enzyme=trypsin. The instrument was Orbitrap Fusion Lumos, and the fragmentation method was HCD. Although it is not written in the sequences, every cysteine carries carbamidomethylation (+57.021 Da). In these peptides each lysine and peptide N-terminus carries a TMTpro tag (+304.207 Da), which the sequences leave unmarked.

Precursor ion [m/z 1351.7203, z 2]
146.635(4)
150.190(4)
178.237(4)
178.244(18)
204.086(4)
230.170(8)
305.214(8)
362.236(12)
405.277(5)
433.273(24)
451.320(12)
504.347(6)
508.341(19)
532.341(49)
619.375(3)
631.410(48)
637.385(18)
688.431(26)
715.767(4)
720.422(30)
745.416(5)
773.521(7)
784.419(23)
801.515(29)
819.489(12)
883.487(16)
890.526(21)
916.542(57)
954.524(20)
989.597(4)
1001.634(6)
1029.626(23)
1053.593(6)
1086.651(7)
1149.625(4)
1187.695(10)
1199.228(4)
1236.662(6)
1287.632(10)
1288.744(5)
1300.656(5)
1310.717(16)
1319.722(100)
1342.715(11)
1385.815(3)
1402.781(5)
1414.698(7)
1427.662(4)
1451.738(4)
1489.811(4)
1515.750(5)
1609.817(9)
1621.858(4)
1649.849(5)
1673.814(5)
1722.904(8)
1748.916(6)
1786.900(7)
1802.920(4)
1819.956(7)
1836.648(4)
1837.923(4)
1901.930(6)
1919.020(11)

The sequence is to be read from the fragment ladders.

Precursor m/z = 1351.7203, charge = 2+, neutral mass = 2701.426 Da.

y ions, from the C-terminus, starting at water plus a proton (19.018):
y1 451.320: +432.302 = K(+304.21)
y2 508.341: +57.021 = G
y3 637.385: +129.044 = E
y4 784.419: +147.034 = M(+15.99)
y5 883.487: +99.068 = V
y6 954.524: +71.037 = A
y7 1053.593: +99.069 = V
y9 1300.656: +247.063 = possibly C(+57.02) + S
y10 1414.698: +114.042 = N
y11 1515.750: +101.052 = T
y13 1673.814: +158.064 = possibly A + S, or G + T
y14 1786.900: +113.086 = L/I
y15 1901.930: +115.030 = D
From the last y ion up to MH+: 800.50 = residues not identified by this step

b ions: N-terminus first, starting mass one proton (1.007):
b1 362.236: +361.229 = G with the terminal +304.21
b2 433.273: +71.037 = A
b3 532.341: +99.068 = V
b4 631.410: +99.069 = V
b5 688.431: +57.021 = G
b6 801.515: +113.084 = L/I
b7 916.542: +115.027 = D
b8 1029.626: +113.084 = L/I
b9 1086.651: +57.025 = G
b10 1187.695: +101.044 = T
b11 1288.744: +101.049 = T
b12 1402.781: +114.037 = N
b13 1489.811: +87.030 = S
b14 1649.849: +160.038 = C(+57.02)
b15 1748.916: +99.067 = V
b16 1819.956: +71.040 = A
b17 1919.020: +99.064 = V

The matched peptide reads GAVVGIDLGTTNSCVAVM[Oxidation]EGK and has a calculated mass of 2701.428 Da. The ladders do not distinguish L from I.

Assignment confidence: near certain
Peak identities: 305.214 whole tag, 362.236 b1, 405.277 a2, 433.273 b2, 451.320 y1, 504.347 a3, 508.341 y2, 532.341 b3, 619.375 y3-H2O, 631.410 b4, 637.385 y3, 688.431 b5, 720.422 y4-CH4SO, 773.521 a6, 784.419 y4, 801.515 b6, 819.489 y5-CH4SO, 883.487 y5, 890.526 y6-CH4SO, 916.542 b7, 954.524 y6, 989.597 y7-CH4SO, 1001.634 a8, 1029.626 b8, 1053.593 y7, 1086.651 b9, 1149.625 y8-CH4SO, 1187.695 b10, 1236.662 y9-CH4SO, 1288.744 b11, 1300.656 y9, 1319.722 prec-CH4SO^2, 1342.715 prec-H2O^2, 1402.781 b12, 1414.698 y10, 1489.811 b13, 1515.750 y11, 1609.817 y13-CH4SO, 1621.858 a14, 1649.849 b14, 1673.814 y13, 1722.904 y14-CH4SO, 1748.916 b15, 1786.900 y14, 1802.920 b16-NH3, 1819.956 b16, 1837.923 y15-CH4SO, 1901.930 y15, 1919.020 b17